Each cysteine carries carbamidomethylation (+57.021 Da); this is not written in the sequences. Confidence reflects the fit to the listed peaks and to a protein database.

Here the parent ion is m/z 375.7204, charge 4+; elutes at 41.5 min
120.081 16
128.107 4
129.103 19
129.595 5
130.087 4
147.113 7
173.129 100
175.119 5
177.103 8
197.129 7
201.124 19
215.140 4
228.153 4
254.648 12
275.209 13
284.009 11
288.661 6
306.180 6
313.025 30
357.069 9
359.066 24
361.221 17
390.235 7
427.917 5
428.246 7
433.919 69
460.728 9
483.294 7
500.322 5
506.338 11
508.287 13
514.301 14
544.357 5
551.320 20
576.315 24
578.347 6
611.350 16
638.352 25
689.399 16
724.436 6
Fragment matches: 173.129 a2 | 433.919 y11^3 | 576.315 y4 | 129.103 y1-H2O | 201.124 b2 | 689.399 y5 | 514.301 y8^2 | 275.209 y2 | 147.113 y1 | 390.235 y3 | 578.347 y9^2 | 288.661 y4^2 | 129.595 y2-NH3^2 | 130.087 y1-NH3
Shortlist: {"SIGSKPLQIWDKK": 0.99}
Modifications: none
Formula: C69H114N18O19
Monoisotopic mass: 1498.8508 Da
Error: +1.2 ppm
Bonds covered: 8 of 12
Observed mass: 1498.852 Da
Stretches of unproven order: S1-I2, G3-S4, P6-Q8

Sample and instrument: Sample from Homo sapiens. Note that fragmentation was by HCD.